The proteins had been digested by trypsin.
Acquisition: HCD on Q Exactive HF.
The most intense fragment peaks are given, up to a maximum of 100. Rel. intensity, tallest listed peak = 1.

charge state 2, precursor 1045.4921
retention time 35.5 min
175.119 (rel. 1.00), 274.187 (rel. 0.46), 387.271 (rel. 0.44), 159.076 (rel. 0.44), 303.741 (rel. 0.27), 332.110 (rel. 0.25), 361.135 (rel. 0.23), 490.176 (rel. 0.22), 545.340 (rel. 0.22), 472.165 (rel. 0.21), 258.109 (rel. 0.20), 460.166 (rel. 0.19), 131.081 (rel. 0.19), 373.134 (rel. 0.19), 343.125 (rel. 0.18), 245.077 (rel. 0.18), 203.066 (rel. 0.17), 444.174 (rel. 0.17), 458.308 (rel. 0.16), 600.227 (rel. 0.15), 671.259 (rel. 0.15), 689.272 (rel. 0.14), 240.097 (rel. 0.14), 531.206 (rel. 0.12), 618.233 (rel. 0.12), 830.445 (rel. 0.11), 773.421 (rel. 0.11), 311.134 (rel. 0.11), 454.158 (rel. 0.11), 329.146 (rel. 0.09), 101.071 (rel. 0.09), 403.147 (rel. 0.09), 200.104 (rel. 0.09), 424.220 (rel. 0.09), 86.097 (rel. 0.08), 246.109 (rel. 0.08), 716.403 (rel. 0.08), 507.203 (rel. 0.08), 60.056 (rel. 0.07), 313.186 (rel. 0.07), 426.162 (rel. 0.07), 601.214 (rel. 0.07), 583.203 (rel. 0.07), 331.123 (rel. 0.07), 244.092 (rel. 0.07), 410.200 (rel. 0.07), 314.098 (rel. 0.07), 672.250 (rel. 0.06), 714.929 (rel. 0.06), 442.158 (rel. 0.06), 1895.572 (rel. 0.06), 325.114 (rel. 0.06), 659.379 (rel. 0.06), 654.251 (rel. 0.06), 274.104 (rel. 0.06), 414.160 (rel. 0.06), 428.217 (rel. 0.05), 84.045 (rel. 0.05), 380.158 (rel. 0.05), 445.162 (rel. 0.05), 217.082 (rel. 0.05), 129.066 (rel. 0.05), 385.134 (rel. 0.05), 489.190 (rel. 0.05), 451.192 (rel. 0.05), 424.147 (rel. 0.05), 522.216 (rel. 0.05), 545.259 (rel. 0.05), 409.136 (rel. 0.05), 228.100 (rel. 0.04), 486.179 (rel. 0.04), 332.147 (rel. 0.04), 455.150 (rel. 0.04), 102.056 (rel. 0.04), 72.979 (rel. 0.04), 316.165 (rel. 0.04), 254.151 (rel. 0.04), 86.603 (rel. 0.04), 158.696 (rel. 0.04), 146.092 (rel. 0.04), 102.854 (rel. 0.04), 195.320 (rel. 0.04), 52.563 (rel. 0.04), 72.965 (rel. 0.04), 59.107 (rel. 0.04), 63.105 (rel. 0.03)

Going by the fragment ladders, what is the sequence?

The precursor at m/z 1045.4921, charge 2+, has a neutral mass of 2088.970 Da.

The y-ion series, read from the C-terminus, with a start of 19.018 (water plus a proton):
y1 175.119: +156.101 = R
y2 274.187: +99.068 = V
y3 387.271: +113.084 = L/I
y4 458.308: +71.037 = A
y5 545.340: +87.032 = S
y6 659.379: +114.039 = N
y7 716.403: +57.024 = G
y8 773.421: +57.018 = G
y9 830.445: +57.024 = G
Last y ion to whole peptide (MH+): 1259.53 = residues not identified by this step

b ions: N-terminus first, starting mass one proton (1.007):
b2 159.076: +158.069 = possibly A + S, or G + T
b3 246.109: +87.033 = S
b4 361.135: +115.026 = D
b5 490.176: +129.041 = E
b6 618.233: +128.057 = Q
b7 689.272: +71.039 = A

b 689.272 plus y 830.445 differs from the neutral mass plus two protons by 571.27 = residues not identified by this step

That gives [158.069]SDEQA[571.27]GGGNSALVR; these steps do not settle the rest. L stands for leucine or isoleucine, which have the same mass.

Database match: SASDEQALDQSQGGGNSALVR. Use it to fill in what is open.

158.069 = SA (calculated 158.069)
571.27 = LDQSQ (calculated 571.260)
The peptide's calculated mass is 2088.967 Da.

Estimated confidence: secure
Explained peaks: imm E-H2O at 84.045; imm L/I at 86.097; imm Q at 101.071; imm E at 102.056; a2+ at 131.081; b2+ at 159.076; y1+ at 175.119; int QA at 200.104; int SD at 203.066; int DE-CO at 217.082; b3-H2O+ at 228.100; int EQ-H2O at 240.097; int DQ at 244.092; int DE at 245.077; b3+ at 246.109; int EQ at 258.109; int ASD at 274.104; y2+ at 274.187; int EQA-H2O at 311.134; int QAL at 313.186; int SDE-H2O at 314.098; int EQA at 329.146; int DQS at 331.123; int SDE at 332.110; b4-H2O+ at 343.125; b4+ at 361.135; int DEQ at 373.134; y3+ at 387.271; int ASDE at 403.147; int DEQA at 444.174; y4+ at 458.308; int SDEQ at 460.166; b5-H2O+ at 472.165; b5+ at 490.176; y5+ at 545.340; b6-H2O+ at 600.227; b6-NH3+ at 601.214; b6+ at 618.233; y6+ at 659.379; b7-H2O+ at 671.259; b7-NH3+ at 672.250; b7+ at 689.272; y7+ at 716.403; y8+ at 773.421; y9+ at 830.445